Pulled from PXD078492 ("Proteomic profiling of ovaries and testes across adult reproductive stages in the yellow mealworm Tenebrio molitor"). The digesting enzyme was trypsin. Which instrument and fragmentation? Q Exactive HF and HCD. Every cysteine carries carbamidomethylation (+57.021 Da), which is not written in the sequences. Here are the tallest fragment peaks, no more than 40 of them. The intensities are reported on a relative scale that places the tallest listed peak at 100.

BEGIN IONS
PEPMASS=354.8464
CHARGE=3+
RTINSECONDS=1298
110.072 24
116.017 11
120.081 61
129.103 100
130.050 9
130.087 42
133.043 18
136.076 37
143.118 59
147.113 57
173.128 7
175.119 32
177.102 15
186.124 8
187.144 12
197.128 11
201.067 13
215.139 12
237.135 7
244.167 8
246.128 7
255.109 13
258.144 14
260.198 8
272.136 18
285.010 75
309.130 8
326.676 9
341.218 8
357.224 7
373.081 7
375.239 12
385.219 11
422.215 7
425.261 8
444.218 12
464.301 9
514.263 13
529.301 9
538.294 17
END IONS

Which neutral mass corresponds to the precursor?
1061.517 Da = 3 × (m/z − 1.00728).

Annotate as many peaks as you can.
{"y1+ +K": 147.113, "b2+ +DR": 272.136, "b3+ +L": 385.219, "b4+ +E": 514.263, "y1-H2O+": 129.103, "y1-NH3+": 130.087, "y2-H2O+": 258.144, "b2-NH3+": 255.109, "a3+": 357.224, "imm(C(cam))": 133.043}

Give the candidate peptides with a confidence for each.
DRLECIEK [high]